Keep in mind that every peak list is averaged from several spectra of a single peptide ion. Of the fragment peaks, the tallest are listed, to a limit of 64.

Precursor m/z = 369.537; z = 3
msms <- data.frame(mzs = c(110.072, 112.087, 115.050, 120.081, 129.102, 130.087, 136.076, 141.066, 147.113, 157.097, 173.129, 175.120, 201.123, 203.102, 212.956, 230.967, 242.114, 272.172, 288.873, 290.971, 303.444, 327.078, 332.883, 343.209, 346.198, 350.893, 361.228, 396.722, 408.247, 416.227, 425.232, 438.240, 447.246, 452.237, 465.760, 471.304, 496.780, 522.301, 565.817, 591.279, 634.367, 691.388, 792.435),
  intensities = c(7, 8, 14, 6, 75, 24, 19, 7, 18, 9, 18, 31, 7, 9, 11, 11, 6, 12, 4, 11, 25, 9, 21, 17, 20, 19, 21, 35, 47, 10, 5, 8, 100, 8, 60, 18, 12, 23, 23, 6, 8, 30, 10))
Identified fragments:
* 112.087 = R-NH3 immonium
* 115.050 = b2
* 129.102 = GV-CO internal
* 136.076 = Y immonium
* 157.097 = GV internal
* 173.129 = VT-CO internal
* 175.120 = y1
* 201.123 = VT internal
* 203.102 = TT internal
* 272.172 = y2
* 343.209 = y3
* 346.198 = y6^2
* 396.722 = y7^2
* 438.240 = y8-H2O^2
* 447.246 = y8^2
* 471.304 = y4
* 496.780 = y9^2
* 634.367 = y5
* 691.388 = y6
* 792.435 = y7
First choice: GGVTTGYKAPR
Chance of being right: 0.99
Modifications: none
Calculated mass: 1105.5880 Da
Intensity explained: 55%

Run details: Sample source (organism): Escherichia coli. Acquired with HCD fragmentation.